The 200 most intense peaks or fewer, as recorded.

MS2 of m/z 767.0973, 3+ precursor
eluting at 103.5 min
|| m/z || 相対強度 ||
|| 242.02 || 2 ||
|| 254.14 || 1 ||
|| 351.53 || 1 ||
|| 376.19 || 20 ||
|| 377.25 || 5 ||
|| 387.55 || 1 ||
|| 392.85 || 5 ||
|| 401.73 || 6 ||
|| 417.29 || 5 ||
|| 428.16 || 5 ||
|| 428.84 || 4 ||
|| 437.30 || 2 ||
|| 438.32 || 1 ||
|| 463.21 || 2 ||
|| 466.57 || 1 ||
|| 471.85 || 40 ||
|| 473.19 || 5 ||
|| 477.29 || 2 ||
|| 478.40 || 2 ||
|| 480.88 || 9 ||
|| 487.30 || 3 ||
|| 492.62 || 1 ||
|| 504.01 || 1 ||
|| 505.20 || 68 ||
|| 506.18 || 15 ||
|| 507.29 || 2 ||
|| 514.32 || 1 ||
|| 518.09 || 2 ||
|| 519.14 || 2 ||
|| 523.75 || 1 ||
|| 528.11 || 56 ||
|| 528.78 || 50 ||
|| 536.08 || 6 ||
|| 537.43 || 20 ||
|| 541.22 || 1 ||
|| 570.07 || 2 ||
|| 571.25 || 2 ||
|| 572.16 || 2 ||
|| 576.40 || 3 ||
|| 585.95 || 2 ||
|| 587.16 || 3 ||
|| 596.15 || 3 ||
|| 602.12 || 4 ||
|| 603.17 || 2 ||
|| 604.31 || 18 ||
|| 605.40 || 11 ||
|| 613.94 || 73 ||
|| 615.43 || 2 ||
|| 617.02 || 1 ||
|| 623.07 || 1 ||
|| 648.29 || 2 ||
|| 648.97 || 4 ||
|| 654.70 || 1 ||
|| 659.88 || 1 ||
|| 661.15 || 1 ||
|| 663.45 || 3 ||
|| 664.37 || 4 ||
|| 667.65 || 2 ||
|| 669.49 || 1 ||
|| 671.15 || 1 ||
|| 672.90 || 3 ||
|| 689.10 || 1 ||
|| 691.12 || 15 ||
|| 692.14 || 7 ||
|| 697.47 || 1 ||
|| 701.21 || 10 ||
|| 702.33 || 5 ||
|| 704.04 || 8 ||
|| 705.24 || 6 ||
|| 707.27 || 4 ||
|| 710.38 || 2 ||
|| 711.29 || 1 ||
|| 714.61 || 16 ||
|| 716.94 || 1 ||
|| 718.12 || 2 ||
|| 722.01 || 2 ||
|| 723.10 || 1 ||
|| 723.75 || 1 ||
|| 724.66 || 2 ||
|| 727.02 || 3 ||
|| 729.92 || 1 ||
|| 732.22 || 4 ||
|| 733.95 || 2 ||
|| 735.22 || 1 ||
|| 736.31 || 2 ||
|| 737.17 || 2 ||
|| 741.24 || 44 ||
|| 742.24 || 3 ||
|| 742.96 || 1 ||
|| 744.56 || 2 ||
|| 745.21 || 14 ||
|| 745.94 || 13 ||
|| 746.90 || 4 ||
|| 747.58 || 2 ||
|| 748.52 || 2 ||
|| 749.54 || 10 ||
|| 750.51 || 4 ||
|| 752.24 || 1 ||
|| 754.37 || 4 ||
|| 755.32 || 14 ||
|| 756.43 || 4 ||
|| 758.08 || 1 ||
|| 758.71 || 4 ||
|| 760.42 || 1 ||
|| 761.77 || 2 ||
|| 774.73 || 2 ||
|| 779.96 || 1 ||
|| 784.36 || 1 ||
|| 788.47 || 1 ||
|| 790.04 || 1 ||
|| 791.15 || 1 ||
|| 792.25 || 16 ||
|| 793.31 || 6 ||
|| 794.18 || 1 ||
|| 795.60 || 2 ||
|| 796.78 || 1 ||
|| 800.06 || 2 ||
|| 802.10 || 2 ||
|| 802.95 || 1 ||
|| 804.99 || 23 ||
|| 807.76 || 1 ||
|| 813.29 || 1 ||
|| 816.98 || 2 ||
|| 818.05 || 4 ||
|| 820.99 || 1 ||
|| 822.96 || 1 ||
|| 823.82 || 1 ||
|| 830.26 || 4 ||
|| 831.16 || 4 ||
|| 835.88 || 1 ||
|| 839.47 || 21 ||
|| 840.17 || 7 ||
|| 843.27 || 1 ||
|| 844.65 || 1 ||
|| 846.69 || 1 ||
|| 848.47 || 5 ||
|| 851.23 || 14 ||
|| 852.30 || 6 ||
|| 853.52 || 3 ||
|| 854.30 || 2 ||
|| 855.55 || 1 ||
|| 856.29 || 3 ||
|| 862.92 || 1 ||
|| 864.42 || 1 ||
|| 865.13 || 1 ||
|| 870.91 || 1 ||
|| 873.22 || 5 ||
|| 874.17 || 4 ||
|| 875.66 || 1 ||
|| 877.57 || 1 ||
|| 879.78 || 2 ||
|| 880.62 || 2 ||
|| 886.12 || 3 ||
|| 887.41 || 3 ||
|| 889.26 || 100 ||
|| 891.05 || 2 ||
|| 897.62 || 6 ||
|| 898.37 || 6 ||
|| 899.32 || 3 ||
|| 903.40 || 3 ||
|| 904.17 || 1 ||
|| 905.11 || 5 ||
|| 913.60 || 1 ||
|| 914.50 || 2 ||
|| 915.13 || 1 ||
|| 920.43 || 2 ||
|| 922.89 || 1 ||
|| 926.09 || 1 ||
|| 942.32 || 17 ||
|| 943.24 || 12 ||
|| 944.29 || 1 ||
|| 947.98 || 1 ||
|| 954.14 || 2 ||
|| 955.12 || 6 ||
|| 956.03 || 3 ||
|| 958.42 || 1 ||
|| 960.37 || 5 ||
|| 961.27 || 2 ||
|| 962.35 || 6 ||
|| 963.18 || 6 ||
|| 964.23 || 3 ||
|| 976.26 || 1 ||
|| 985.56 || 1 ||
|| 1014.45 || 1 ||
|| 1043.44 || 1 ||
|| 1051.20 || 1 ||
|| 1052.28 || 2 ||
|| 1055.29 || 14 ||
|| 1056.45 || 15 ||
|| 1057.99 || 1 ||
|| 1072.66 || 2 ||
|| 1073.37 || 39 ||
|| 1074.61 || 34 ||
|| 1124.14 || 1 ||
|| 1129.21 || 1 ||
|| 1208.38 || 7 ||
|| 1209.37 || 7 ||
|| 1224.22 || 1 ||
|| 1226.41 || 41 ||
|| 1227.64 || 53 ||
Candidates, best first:
1. (+229.16)-TSLAVTASIPSSYTSVEK(+229.16) (confidence 99%)
Modifications: a TMT 6/10/11-plex tag on the N-terminus and a TMT 6/10/11-plex tag on K18
Molecular formula: C96[13C]8H173N21[15N]2O34
Calculated mass: 2298.2724 Da
Bond coverage: 11 of 17
Protein: Nuclear pore membrane glycoprotein 210 (Nup210, Q9QY81)
Protein's organism: Mus musculus
Measured neutral mass: 2298.270 Da
Interpreted peaks:
m/z 613.94: y9++
m/z 505.20: y2+
m/z 528.11: b9-H2O++
m/z 1226.41: y9+
m/z 1073.37: b9+
m/z 804.99: b14++
m/z 839.47: b15-H2O++
m/z 376.19: y1+
m/z 537.43: b9++
m/z 604.31: y3+
m/z 942.32: b8-H2O+
m/z 792.25: y5+
m/z 506.18: y2+ isotope
m/z 691.12: y4+
m/z 745.21: b13-H2O++
m/z 943.24: b8-H2O+ isotope
m/z 701.21: b5+
m/z 749.54: y12++
m/z 480.88: b8++
m/z 692.14: y4+ isotope
m/z 793.31: y5+ isotope
m/z 960.37: b8+
m/z 873.22: b7+
m/z 377.25: y1+ isotope
m/z 702.33: b5+ isotope
m/z 602.12: b4+
m/z 874.17: b7+ isotope
m/z 961.27: b8+ isotope
m/z 603.17: b4+ isotope

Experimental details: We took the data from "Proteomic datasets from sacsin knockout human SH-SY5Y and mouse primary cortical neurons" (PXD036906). The material is from Mus musculus. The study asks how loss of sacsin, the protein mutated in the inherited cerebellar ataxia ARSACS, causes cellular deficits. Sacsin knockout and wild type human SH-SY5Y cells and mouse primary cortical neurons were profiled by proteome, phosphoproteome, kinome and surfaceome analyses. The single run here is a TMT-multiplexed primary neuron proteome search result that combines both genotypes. The digestion used trypsin. The peptide ions were fragmented by CID. Expect fragment mass errors of up to 0.5 m/z.